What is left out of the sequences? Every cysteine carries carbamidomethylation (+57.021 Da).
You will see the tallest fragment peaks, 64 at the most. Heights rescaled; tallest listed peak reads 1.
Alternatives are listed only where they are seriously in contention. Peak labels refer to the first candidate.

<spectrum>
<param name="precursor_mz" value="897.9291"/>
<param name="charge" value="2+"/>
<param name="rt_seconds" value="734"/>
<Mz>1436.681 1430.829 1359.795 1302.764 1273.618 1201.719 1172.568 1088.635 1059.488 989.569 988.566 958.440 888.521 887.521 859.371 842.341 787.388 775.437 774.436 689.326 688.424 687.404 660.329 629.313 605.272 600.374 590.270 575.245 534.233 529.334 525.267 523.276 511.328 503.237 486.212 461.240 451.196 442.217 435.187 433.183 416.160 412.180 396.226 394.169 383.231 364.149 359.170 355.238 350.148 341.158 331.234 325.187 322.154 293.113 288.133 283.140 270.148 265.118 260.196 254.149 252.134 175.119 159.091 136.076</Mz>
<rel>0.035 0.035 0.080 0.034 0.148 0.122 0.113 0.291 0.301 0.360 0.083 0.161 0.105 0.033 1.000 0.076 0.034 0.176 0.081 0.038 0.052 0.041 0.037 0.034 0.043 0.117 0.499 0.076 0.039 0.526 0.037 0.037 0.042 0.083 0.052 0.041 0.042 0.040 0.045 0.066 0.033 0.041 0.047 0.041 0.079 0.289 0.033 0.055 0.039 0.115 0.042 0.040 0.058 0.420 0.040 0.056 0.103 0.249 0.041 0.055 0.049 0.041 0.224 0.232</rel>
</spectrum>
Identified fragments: y1+ +R at 175.119, y4+ +PCA at 503.237, y5+ +S at 590.270, y8+ +PGD at 859.371, y9+ +V at 958.440, y10+ +T at 1059.488, y11+ +L at 1172.568, y12+ +T at 1273.618, y13+ +Y at 1436.681, b3+ +ATW at 359.170, y4-NH3+ at 486.212, y8-NH3+ at 842.341, b3-H2O+ at 341.158, b5-H2O+ at 605.272, internal VPG at 254.149, internal YT at 265.118, internal TW at 288.133, internal WY-CO at 322.154, internal WY at 350.148, internal SPCA at 416.160, internal TWY-H2O at 433.183, internal TWY at 451.196, imm. Y at 136.076, imm. W at 159.091
Peptide call: ATWYTLTVPGDSPCAR, probability 0.99
Error: +1.7 ppm | Bond coverage: 9 of 15 | Neutral mass: 1793.844 Da | Stretches of unproven order: A1-W3, P9-D11, P13-A15

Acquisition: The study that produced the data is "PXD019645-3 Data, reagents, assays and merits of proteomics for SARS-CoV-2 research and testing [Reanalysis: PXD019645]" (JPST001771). The sample: material: cells. The protease here was trypsin. Mass spectrometer used: Orbitrap Fusion Lumos.